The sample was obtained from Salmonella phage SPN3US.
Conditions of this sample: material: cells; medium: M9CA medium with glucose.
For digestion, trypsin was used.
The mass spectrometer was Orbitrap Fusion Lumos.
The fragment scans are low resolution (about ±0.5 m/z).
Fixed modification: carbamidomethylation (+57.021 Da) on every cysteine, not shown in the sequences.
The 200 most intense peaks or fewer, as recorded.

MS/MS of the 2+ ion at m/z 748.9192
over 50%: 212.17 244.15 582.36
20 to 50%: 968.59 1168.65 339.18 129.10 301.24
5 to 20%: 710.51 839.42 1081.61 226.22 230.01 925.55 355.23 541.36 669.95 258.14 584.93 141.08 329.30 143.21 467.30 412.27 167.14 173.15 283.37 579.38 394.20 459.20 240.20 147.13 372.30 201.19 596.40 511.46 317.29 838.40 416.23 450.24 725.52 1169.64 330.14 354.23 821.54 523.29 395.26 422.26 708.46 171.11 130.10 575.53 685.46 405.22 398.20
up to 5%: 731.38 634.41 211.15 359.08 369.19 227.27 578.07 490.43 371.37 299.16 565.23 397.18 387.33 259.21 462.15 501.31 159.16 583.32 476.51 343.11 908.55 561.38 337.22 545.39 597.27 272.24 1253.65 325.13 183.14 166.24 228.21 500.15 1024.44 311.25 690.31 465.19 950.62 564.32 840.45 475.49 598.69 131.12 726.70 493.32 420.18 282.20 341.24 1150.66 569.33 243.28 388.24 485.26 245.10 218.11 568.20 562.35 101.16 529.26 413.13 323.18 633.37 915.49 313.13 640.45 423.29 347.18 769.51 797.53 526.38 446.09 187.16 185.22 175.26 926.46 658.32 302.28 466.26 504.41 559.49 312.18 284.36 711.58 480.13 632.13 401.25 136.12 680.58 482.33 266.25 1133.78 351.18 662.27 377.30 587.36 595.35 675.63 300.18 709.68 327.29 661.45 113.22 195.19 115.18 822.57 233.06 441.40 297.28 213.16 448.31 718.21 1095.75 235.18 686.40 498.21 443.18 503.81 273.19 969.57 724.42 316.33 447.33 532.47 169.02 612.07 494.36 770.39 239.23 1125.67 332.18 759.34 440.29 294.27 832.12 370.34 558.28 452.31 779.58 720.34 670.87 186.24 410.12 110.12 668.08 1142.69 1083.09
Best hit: GTAVSLEEKPLQPK - confident, 99%
Calculated monoisotopic mass: 1495.8246 Da | Matched intensity: 49% | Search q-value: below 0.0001 | Observed mass: 1495.824 Da | Order taken from the database: G1-T2
Annotated peaks: y1-H2O (129.10), b2-H2O (141.08), y1 (147.13), b2 (159.16), b3-H2O (212.17), y2-H2O (226.22), b3 (230.01), y2 (244.15), a4 (301.24), b4-H2O (311.25), b4 (329.30), y3-NH3 (355.23), y3 (372.30), b5-H2O (398.20), b5 (416.23), y4-H2O (467.30), y4 (485.26), a6 (501.31), b6 (529.26), y9^2+ (541.36), y5 (582.36), y5 13C (583.32), y10^2+ (584.93), b7 (658.32), y12^2+ (669.95), y6 (710.51), y6 13C (711.58), y7 (839.42), y7 13C (840.45), b9 (915.49), y8 (968.59), y8 13C (969.57), y9 (1081.61), y10-H2O (1150.66), y10 (1168.65), y10 13C (1169.64), b12 (1253.65)